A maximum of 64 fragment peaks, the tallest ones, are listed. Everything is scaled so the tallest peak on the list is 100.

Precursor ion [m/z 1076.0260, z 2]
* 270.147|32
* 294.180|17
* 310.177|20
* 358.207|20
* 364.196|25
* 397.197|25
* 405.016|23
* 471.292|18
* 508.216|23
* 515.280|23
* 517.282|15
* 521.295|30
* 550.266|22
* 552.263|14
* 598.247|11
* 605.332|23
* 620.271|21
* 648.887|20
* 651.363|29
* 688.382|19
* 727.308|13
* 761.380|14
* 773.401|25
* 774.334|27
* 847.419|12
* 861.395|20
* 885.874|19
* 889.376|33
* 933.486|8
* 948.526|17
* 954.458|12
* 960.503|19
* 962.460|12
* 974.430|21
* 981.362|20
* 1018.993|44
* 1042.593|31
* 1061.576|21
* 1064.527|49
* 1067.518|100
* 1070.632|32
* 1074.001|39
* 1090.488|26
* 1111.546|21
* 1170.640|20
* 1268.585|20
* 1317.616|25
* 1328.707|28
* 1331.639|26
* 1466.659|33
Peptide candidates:
- IPFLSEFLNSLYEC(cam)QYK, strong
Calculated mass: 2150.0394 Da; Error: -0.9 ppm; Share of listed intensity explained: 18%; Bond coverage: 5 of 16; Protein match: 26S proteasome non-ATPase regulatory subunit 6 homolog (RPN7, Q93Y35); Precursor neutral mass: 2150.037 Da
Explained peaks: 310.177 is y(2) | 727.308 is y(5) | 1090.488 is y(8) | 1317.616 is y(10) | 471.292 is b(4) | 1061.576 is b(9) | 1067.518 is prec-NH3++

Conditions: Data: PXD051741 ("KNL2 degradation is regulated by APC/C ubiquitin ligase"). The specimen is from Arabidopsis thaliana. Conditions of this sample: extract: IgG bead affinity purification, in-gel tryptic digest. Peptides were produced with trypsin as the protease. The instrument was maXis.